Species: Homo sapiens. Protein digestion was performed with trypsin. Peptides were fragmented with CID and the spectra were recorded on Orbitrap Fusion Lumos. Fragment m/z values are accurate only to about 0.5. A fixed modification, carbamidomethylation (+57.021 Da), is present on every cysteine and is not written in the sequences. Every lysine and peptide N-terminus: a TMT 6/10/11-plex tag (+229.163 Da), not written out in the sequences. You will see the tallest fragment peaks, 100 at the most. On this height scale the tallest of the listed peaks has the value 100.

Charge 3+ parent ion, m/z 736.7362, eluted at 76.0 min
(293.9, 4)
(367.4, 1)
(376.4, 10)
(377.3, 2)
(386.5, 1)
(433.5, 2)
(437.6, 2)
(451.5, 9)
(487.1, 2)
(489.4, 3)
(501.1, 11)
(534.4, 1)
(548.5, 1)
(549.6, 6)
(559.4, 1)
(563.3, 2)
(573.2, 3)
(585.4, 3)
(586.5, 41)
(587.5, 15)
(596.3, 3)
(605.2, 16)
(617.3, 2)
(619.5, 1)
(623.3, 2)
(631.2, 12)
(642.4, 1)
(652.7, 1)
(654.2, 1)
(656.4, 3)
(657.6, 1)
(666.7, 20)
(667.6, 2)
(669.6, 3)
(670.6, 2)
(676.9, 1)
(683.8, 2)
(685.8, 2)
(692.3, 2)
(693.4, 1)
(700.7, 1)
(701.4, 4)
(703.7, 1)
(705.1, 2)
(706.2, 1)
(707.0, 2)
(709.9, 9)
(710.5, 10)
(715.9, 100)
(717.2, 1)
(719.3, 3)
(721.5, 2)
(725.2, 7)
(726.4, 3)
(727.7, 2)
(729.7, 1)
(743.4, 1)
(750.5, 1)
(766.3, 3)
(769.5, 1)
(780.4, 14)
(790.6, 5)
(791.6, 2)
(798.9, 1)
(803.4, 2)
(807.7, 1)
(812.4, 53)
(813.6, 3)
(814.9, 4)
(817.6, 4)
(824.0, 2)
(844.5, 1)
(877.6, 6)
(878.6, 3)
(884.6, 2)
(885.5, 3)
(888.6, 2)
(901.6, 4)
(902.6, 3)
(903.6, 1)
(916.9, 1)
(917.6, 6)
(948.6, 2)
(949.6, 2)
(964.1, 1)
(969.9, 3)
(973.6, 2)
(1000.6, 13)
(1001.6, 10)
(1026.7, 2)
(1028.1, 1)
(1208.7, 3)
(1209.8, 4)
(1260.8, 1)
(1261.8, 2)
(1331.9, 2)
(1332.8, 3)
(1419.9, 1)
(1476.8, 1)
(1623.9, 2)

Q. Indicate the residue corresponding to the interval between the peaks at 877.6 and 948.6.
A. The interval measures 71.0 and matches alanine (A), residue mass 71.0.

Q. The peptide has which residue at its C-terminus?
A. K, lysine.

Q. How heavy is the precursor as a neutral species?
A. It is 2207.187 Da, since (m/z − 1.00728) × 3 gives that value.

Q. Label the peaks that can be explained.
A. 293.9 = y3²⁺ | 376.4 = y1 | 377.3 = y1 M+1 | 451.5 = b6²⁺ | 489.4 = y2 | 501.1 = b7²⁺ | 549.6 = b8²⁺ | 586.5 = y3 | 587.5 = y3 M+1 | 605.2 = y9²⁺ | 631.2 = b9²⁺ | 666.7 = b10²⁺ | 709.9 = b11²⁺ or y11-H2O²⁺ | 719.3 = y11²⁺ | 790.6 = y5 | 791.6 = y5 M+1 | 877.6 = y6 | 878.6 = y6 M+1 | 901.6 = b6 | 902.6 = b6 M+1 | 948.6 = y7 | 1000.6 = b7 | 1001.6 = b7 M+1 | 1208.7 = y9 | 1260.8 = b9

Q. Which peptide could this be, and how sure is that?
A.
- RPMASEVPYASGM[Oxidation]PIK	firm, 99%

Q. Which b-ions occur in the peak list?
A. b6, b7, b8, b9 and b10.

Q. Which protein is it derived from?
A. Isoform 2 of Phosphatidylinositol 4-phosphate 5-kinase type-1 alpha (PIP5K1A, Q99755-2), residues 34 to 49 (not unique: other genes encoding it, 1).

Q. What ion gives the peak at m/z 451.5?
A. The peak at m/z 451.5 is the ion b6²⁺, which here means the first 6 residues (RPMASE), charge 2+.

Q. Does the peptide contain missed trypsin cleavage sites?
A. None.